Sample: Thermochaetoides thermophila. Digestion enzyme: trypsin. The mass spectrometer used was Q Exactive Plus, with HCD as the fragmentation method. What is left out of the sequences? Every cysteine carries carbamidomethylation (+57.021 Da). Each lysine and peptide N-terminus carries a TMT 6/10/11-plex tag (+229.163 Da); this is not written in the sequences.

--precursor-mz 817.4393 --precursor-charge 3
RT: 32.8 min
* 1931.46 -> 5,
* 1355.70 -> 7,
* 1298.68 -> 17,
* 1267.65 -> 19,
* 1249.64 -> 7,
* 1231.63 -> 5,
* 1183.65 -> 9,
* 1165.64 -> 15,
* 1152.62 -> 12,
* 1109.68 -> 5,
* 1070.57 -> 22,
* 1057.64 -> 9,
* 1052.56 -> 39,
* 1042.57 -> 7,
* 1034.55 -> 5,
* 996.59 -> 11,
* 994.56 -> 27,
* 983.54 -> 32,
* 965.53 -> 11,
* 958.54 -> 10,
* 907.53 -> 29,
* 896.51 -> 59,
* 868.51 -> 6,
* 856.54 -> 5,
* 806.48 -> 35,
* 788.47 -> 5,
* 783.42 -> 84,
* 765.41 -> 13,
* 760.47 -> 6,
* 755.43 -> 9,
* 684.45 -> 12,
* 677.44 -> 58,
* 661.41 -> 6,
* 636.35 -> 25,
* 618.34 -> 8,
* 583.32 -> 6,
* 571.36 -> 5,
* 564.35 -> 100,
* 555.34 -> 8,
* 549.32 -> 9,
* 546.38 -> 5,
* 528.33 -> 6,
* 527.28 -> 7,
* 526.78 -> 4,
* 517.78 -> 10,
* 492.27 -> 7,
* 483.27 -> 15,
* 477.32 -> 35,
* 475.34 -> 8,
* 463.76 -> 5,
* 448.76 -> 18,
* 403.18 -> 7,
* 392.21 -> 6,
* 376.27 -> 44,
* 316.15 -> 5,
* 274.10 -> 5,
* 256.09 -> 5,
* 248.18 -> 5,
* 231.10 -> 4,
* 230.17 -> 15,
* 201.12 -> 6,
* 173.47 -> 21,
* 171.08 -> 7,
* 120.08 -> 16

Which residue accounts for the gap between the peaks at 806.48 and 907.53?
The difference is 101.05, which corresponds to threonine (T), residue mass 101.05.

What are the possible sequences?
FATSFISSIDGTSTEISTK (confident, 99%)

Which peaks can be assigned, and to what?
y1+ 376.27
y2+ 477.32
y3+ 564.35
y4+ 677.44
y5+ 806.48
y6+ 907.53
y7+ 994.56
y9+ 1152.62
y10+ 1267.65
b3+ 549.32
b4+ 636.35
b5+ 783.42
b6+ 896.51
b7+ 983.54
b8+ 1070.57
b9+ 1183.65
b10+ 1298.68
b11+ 1355.70
y5-H2O+ 788.47
y10-H2O+ 1249.64
b4-H2O+ 618.34
b5-H2O+ 765.41
b7-H2O+ 965.53
b8-H2O+ 1052.56
b9-H2O+ 1165.64
a5+ 755.43
a6+ 868.51
a8+ 1042.57
int(IS) 201.12
int(TE) 231.10
int(DGT-H2O) 256.09
int(DGT) 274.10
int(SID) 316.15
int(SSID) 403.18
imm. F 120.08
intact tag 230.17

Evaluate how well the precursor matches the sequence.
Using the theoretical m/z of 817.4404, one obtains an error of -1.3 ppm.

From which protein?
dynamin GTPase (CTHT_0059440, G0SER5, Chaetomium thermophilum), residues 341 to 359.

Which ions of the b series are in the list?
b3, b4, b5, b6, b7, b8, b9, b10 and b11.